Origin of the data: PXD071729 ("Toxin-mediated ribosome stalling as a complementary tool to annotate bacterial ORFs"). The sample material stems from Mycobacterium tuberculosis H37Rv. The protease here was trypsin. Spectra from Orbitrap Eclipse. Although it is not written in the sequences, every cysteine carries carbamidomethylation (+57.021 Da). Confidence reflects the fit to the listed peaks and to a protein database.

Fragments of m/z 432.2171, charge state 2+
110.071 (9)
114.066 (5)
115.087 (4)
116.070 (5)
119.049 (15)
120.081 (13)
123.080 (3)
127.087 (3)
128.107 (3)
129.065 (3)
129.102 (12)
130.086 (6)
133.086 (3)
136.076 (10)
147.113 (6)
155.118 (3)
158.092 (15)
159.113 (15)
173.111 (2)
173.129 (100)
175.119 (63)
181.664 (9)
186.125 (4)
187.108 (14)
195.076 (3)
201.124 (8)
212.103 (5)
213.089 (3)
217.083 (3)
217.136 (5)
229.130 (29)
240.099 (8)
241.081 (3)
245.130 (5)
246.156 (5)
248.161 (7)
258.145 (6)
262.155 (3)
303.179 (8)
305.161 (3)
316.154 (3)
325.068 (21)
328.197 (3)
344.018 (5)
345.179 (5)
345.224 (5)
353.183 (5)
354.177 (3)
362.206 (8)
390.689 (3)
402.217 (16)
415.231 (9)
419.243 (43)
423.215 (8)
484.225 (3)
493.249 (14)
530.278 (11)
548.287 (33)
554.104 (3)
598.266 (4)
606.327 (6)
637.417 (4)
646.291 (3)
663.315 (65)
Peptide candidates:
- SLDEPFR, 85%
- other, 15%
Monoisotopic mass: 862.4185 Da | Mass error: +1.3 ppm | Share of listed intensity explained: 56% | Organism: Mycobacterium tuberculosis | Order taken from the database: S1-L2, P5-F6
Peak annotations: 173.129 [a2]; 663.315 [y5]; 175.119 [y1]; 419.243 [y3]; 548.287 [y4]; 402.217 [y3-NH3]; 158.092 [y1-NH3]; 120.081 [immonium F]; 530.278 [y4-H2O]; 201.124 [b2]; 423.215 [p-H2O^2]; 217.136 [internal PF-CO]; 245.130 [internal PF]; 646.291 [y5-NH3]; 305.161 [y2-NH3]; 316.154 [b3]